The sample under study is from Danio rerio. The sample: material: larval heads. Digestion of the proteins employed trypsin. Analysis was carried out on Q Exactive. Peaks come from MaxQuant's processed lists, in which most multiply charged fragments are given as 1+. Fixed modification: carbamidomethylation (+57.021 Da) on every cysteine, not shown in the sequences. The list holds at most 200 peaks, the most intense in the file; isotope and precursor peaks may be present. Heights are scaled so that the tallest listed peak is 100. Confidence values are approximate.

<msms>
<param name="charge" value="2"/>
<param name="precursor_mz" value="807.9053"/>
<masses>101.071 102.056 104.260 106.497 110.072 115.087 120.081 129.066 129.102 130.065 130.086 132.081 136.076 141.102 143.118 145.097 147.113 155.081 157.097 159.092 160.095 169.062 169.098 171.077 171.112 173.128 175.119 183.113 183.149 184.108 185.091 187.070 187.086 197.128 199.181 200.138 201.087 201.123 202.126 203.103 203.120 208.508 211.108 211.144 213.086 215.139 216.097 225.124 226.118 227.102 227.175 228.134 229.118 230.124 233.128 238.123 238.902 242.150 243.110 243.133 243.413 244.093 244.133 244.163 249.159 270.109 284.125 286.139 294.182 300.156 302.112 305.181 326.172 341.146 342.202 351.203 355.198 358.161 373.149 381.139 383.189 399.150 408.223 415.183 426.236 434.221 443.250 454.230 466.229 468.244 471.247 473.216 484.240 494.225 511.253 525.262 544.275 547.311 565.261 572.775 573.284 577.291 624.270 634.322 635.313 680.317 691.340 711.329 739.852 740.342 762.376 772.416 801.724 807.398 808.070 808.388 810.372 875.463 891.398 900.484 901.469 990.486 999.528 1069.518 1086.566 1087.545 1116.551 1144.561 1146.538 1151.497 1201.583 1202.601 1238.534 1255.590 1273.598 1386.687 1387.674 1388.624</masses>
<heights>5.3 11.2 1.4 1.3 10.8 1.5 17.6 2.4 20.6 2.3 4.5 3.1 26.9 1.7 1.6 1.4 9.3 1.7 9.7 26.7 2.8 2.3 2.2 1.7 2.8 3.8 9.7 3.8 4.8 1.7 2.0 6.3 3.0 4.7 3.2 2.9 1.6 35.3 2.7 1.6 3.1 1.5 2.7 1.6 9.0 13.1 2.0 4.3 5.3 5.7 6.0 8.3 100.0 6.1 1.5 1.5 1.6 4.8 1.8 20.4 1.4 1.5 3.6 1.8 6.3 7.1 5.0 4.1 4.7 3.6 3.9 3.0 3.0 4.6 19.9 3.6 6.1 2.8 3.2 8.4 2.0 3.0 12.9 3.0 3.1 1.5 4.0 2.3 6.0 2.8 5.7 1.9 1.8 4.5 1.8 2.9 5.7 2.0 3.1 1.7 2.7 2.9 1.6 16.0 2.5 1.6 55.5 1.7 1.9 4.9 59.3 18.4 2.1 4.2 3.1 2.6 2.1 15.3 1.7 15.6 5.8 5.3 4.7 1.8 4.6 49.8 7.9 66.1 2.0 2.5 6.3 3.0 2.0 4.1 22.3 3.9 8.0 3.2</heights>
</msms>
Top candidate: VELEGPDIAGPEGGFK (prob. 0.99)
Modified residues: none | Elemental formula: C72H111N17O25 | Share of listed intensity explained: 65% | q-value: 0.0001 | From protein: AHNAK nucleoprotein (ahnak, F1QZ50) | Organism: Danio rerio | Neutral mass: 1613.796 Da | Stretches of unproven order: V1-E2, P11-E12
Peaks accounted for: 101.07 [internal-AG-28], 102.06 [imm(E)], 120.08 [imm(F)], 129.07 [internal-AG], 129.10 [y1-18], 130.09 [y1-17], 147.11 [y1], 155.08 [internal-GP], 169.06 [internal-EG-18], 185.09 [internal-PD-28], 187.07 [internal-EG], 201.12 [a2], 202.13 [a2 isotope], 211.11 [b2-18], 213.09 [internal-PD], 215.14 [internal-EL-28], 225.12 [internal-EL-18], 226.12 [internal-AGP], 227.10 [internal-PE], 229.12 [b2], 230.12 [b2 isotope], 242.15 [internal-IAG], 243.13 [internal-EL], 244.09 [internal-EGG], 270.11 [internal-GPD], 284.13 [internal-EGP], 294.18 [y2], 300.16 [internal-LEG], 326.17 [internal-PDI], 341.15 [internal-GPEG], 342.20 [b3], 351.20 [y3], 383.19 [internal-GPDI], 399.15 [internal-EGPD], 408.22 [y4], 443.25 [a4], 454.23 [internal-PDIAG], 471.25 [b4], 544.28 [y11^2], 634.32 [y6], 691.34 [y7], 740.34 [b7], 762.38 [y8], 875.46 [y9], 990.49 [y10], 1069.52 [y11-18], 1087.55 [y11], 1144.56 [y12], 1255.59 [y13-18], 1273.60 [y13], 1386.69 [y14]